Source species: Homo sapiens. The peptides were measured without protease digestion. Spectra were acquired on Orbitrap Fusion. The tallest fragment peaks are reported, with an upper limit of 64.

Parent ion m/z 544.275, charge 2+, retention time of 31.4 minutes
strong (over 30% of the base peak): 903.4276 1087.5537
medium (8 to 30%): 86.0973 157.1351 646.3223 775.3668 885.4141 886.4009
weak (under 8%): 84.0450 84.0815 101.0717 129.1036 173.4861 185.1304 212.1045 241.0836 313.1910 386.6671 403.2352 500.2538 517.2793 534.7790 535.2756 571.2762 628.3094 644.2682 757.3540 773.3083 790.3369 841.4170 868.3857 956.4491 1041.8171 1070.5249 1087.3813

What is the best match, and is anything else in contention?
ALQEENRDL [firm, 99%]

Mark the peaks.
y3: 403.2352
y4: 517.2793
y5: 646.3223
y6: 775.3668
y7: 903.4276
b2: 185.1304
b3: 313.1910
b5: 571.2762
b7: 841.4170
b8: 956.4491
y4-NH3: 500.2538
y5-H2O: 628.3094
y6-H2O: 757.3540
y7-H2O: 885.4141
y7-NH3: 886.4009
a2: 157.1351
prec-H2O²⁺: 535.2756
prec: 1087.5537
E-H2O immonium: 84.0450
L/I immonium: 86.0973
Q immonium: 101.0717

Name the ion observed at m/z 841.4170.
The peak at m/z 841.4170 is the ion b7, which here means the first 7 residues (ALQEENR), charge 1+.

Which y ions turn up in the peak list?
y3, y4, y5, y6 and y7.

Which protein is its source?
Coiled-coil domain-containing protein 6 (CCDC6, Q16204), residues 86 to 94.